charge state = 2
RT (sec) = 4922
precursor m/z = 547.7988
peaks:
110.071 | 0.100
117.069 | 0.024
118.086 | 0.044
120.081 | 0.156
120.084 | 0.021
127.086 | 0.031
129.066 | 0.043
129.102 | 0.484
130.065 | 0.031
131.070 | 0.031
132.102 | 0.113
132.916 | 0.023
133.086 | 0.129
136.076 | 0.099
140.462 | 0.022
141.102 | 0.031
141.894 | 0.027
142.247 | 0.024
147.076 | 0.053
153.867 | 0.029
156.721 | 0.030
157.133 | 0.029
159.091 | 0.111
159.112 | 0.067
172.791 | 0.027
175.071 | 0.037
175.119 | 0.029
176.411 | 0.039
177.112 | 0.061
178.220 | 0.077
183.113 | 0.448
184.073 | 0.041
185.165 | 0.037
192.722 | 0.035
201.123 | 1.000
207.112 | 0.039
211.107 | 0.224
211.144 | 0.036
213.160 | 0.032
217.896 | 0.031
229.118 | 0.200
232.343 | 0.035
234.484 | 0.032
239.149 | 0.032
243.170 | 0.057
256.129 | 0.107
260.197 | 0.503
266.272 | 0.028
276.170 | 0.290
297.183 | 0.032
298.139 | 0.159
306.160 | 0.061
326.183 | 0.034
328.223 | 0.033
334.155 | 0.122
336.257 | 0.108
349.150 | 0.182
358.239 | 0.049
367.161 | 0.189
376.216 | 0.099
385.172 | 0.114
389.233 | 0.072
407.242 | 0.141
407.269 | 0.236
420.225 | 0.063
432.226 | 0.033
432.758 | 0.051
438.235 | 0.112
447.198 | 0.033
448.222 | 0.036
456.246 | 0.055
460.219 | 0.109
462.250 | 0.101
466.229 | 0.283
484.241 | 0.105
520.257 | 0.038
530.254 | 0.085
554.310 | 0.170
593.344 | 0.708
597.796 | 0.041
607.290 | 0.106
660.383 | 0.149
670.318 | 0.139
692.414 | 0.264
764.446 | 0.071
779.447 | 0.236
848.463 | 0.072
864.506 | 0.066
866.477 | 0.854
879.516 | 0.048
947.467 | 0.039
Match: EVSSVWFKL, probability 0.99
Mods: none
Elemental formula: C53H79N11O14
Monoisotopic mass: 1093.5808 Da
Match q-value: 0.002
Source protein: Protein FAM91A1 (FAM91A1, Q658Y4)
Protein positions: 528-536
Species: Homo sapiens
Neutral mass: 1093.583 Da
Residues the ladder does not order: E1-V2
Fragment annotation:
F immonium: 120.081
y1: 132.102
SS-CO internal: 147.076
W immonium: 159.091
SS internal: 175.071
a2: 201.123
b2-H2O: 211.107
b2: 229.118
y2-NH3: 243.170
y2: 260.197
FK internal: 276.170
b3-H2O: 298.139
WF-CO internal: 306.160
WF internal: 334.155
b4-H2O: 385.172
y3: 407.269
SSVW internal: 460.219
WFK internal: 462.250
b5-H2O: 484.241
SVWF internal: 520.257
y4: 593.344
b6-H2O: 670.318
y5: 692.414
y6: 779.447
y7-H2O: 848.463
y7: 866.477

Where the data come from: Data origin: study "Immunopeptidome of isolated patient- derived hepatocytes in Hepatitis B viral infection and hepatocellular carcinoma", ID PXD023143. The specimen is from Homo sapiens. No enzymatic digestion preceded the measurement of these peptides. Data were collected with HCD fragmentation on Orbitrap Fusion Lumos.